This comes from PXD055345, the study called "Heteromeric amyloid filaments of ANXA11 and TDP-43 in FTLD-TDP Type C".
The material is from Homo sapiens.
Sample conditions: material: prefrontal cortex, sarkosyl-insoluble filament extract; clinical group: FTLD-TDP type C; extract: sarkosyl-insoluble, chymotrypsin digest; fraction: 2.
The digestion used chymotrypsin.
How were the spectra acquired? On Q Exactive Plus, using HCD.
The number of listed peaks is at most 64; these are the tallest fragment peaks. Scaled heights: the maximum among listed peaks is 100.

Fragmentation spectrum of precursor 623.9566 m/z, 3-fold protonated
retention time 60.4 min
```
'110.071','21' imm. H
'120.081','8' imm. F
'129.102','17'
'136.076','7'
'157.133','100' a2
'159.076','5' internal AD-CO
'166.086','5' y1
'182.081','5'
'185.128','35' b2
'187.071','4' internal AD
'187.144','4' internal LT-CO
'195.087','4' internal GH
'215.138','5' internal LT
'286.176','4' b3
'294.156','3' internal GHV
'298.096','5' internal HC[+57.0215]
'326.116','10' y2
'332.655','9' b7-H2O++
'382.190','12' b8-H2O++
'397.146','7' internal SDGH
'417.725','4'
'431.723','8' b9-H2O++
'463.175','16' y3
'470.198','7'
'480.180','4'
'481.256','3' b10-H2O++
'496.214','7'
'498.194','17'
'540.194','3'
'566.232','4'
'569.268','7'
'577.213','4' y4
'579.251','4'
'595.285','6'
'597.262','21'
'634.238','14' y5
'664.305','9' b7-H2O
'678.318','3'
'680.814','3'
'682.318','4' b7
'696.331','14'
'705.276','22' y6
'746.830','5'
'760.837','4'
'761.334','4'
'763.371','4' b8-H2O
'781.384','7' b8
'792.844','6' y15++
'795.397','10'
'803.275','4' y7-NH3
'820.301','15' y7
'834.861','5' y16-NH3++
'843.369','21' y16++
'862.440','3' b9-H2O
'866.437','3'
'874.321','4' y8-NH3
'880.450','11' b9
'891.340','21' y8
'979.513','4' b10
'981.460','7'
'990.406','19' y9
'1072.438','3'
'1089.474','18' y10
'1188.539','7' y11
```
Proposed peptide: ALTSDGHVVVADAGNHC[+57.0215]F
P(correct): 99%
Competing matches: -
Elemental formula: C79H120N24O27S; Monoisotopic mass: 1868.8475 Da; Precursor error: +0.2 ppm; Matched intensity: 73%; Protein match: Tripartite motif-containing protein 3 (TRIM3, O75382); Protein positions: 720-737; Protein's organism: Homo sapiens; Precursor neutral mass: 1868.848 Da; Order not fixed by the main ion series: A1-L2, S4-H7